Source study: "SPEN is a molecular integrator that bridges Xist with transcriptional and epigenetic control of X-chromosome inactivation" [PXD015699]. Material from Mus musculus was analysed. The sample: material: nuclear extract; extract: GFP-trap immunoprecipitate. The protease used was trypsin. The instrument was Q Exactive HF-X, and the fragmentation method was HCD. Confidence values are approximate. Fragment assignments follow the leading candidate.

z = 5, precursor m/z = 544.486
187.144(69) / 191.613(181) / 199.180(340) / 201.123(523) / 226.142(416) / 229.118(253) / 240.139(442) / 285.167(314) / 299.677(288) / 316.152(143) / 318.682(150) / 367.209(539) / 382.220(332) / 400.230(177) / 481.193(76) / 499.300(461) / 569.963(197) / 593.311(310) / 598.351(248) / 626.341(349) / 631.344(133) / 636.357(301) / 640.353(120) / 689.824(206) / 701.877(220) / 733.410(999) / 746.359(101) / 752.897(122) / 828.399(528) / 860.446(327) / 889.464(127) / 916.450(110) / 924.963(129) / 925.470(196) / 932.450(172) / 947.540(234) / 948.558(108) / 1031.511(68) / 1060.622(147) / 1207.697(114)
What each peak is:
y3 +QPR 400.230
y4 +V 499.300
y5 +H 636.357
y5^2 318.682
y6 +P 733.410
y6^2 367.209
y8 +TL 947.540
y9 +I 1060.622
y10 +F 1207.697
y15^2 889.464
y15^3 593.311
b3 +ARG 285.167
b4 +P 382.220
b4^2 191.613
b5^2 +P 240.139
b6 +F 626.341
b8 +SD 828.399
internal DL-28 201.123
internal DL 229.118
internal SDL 316.152
Candidates, best first: {"ARGPPFSDLASM(ox)QHFITLPHVQPR": "99%"}
Calculated mass: 2717.3860 Da
Share of listed intensity explained: 64%
Cleavages seen: 13 of 23
Source protein: Protein Shroom2 (Shroom2, A2ALU4)
Position in protein: 341-364
Order taken from the database: A1-G3, S7-D8, A10-H14, T17-L18, Q22-R24